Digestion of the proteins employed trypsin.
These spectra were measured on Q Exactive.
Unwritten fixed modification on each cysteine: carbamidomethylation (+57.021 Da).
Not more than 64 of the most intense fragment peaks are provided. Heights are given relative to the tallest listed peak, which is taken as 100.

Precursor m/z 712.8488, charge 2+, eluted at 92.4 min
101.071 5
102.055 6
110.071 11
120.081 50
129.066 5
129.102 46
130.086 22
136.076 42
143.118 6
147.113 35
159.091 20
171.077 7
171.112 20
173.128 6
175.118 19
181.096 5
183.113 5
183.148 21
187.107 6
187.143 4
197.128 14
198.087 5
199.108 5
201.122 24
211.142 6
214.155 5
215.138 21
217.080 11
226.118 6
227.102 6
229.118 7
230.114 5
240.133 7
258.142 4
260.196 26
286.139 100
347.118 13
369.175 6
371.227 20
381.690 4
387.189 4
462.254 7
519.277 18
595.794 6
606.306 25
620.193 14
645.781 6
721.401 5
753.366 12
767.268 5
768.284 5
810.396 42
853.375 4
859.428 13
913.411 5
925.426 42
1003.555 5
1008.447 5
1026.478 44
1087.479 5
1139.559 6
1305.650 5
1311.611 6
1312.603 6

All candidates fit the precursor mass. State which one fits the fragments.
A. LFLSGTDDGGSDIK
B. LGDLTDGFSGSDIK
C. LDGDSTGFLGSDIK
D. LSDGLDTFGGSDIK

Option B.

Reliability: 99%
Identified fragments: 286.139 -> b3; 120.081 -> immonium F; 129.102 -> y1-H2O; 1026.478 -> y10; 810.396 -> y8; 925.426 -> y9; 147.113 -> y1; 260.196 -> y2; 606.306 -> y6; 201.122 -> int. DL-CO; 130.086 -> y1-NH3; 215.138 -> int. LT; 171.112 -> b2; 519.277 -> y5; 197.128 -> int. LT-H2O; 347.118 -> int. SGSD; 753.366 -> y7; 217.080 -> int. TD; 229.118 -> int. DL; 462.254 -> y4; 1139.559 -> y11; 143.118 -> a2; 1311.611 -> y13; 1008.447 -> y10-H2O; 187.143 -> int. LT-CO; 258.142 -> a3; 387.189 -> int. GDLT